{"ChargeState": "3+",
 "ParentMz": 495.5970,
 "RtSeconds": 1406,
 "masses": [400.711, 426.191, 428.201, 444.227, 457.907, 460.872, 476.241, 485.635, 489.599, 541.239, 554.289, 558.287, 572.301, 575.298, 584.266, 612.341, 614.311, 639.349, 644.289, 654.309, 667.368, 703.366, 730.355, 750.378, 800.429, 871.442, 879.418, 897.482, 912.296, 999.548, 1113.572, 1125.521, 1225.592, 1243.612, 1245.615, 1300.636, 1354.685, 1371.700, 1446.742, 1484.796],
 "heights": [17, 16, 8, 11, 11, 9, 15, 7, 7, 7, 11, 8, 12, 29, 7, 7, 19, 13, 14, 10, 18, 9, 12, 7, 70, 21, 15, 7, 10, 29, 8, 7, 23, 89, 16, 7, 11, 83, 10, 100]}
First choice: LKEDKAPQVDVDK
Confidence in the match: 0.99
Modifications: none
Chemical formula: C64H109N17O23
Calculated mass: 1483.7882 Da
Error: -12.8 ppm
Bonds covered: 9 of 12
Residues the ladder does not order: E3-D4, D10-V11, D12-K13
Peak labels:
  476.241 y4+
  575.298 y5+ +V
  703.366 y6+ +Q
  800.429 y7+ +P
  400.711 y7++
  871.442 y8+ +A
  999.548 y9+ +K
  1243.612 y11+ +ED
  1371.700 y12+ +K
  457.907 y12+++
  612.341 b11++
  558.287 y5-NH3+
  1225.592 y11-H2O+
  1354.685 y12-NH3+
  667.368 b6-H2O+
  554.289 b10-NH3++
  489.599 precursor-H2O+++
  1484.796 precursor+
  654.309 internal PQVDVD

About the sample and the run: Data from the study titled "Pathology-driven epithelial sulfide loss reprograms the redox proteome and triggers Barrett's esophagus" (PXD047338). organism=Homo sapiens. Digestion enzyme: trypsin. Data acquired on timsTOF Pro 2.